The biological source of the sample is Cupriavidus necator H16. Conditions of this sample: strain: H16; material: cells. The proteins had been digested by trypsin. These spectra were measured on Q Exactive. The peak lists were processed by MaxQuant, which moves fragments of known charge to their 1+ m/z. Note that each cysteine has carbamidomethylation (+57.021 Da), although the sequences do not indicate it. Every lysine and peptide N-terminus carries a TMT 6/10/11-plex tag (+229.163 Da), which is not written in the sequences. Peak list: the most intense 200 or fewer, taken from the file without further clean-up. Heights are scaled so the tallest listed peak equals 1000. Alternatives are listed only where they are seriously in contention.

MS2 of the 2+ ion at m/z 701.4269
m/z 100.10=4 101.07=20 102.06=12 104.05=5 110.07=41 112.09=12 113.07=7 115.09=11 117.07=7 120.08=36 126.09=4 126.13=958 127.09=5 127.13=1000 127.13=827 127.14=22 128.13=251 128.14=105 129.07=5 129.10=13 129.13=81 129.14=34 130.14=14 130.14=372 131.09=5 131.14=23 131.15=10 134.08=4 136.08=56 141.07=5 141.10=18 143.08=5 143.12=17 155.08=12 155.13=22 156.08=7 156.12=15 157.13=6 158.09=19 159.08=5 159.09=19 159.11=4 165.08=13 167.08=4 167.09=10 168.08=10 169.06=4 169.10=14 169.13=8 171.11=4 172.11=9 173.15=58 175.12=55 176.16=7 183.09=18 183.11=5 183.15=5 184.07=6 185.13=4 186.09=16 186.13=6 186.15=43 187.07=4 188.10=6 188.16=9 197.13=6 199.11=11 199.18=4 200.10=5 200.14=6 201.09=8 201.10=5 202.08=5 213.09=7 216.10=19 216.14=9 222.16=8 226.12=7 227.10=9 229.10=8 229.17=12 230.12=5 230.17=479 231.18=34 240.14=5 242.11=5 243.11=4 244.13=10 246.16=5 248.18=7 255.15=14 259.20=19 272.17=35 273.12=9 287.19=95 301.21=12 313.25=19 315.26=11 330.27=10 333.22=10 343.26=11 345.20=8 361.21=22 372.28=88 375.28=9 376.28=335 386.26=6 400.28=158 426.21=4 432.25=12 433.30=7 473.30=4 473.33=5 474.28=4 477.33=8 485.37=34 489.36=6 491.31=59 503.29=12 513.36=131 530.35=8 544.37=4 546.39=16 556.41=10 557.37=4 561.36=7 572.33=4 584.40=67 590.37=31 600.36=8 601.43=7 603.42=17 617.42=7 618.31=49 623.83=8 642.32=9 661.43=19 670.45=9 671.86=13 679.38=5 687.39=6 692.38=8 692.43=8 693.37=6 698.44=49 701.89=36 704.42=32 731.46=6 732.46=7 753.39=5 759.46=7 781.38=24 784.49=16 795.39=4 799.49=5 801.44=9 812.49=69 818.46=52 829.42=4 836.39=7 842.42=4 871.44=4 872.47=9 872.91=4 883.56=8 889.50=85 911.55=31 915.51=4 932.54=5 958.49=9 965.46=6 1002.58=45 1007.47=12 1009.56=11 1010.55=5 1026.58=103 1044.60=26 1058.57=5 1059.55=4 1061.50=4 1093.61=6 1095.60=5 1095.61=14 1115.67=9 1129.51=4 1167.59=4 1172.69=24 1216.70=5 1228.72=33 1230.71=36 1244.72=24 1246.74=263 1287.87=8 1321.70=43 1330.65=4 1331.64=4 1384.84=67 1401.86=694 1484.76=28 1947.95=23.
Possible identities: {"GLLANNVDK": "99%"}
Modified residues: only the fixed ones
Elemental formula: C56[13C]8H110N14[15N]2O18
Matched intensity: 75%
Bonds covered: 8 of 8
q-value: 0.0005
Protein: Aminomethyltransferase (gcvT, Q0K5P5)
Location: 69-77
Precursor neutral mass: 1400.839 Da
Stretches of unproven order: none
Identified fragments:
reporter: 126.13
reporter: 127.13
reporter: 127.13
reporter: 127.14
reporter: 128.13
reporter: 128.14
reporter: 129.13
reporter: 129.14
reporter: 130.14
reporter: 130.14
reporter: 131.14
reporter: 131.15
whole tag: 230.17
whole tag isotope: 231.18
a(1): 259.20
b(1): 287.19
a(2): 372.28
y(1): 376.28
b(2): 400.28
y(2)-18: 473.30
y(2)-17: 474.28
a(3): 485.37
y(2): 491.31
b(3): 513.36
a(4): 556.41
b(4): 584.40
y(3): 590.37
a(5): 670.45
y(4)-17: 687.39
parent-18^2: 692.43
b(5): 698.44
y(4): 704.42
a(6): 784.49
y(5)-17: 801.44
b(6): 812.49
y(5): 818.46
y(6)-17: 872.47
a(7): 883.56
y(6): 889.50
b(7): 911.55
y(7): 1002.58
b(8)-17: 1009.56
b(8): 1026.58
y(8): 1115.67
parent: 1401.86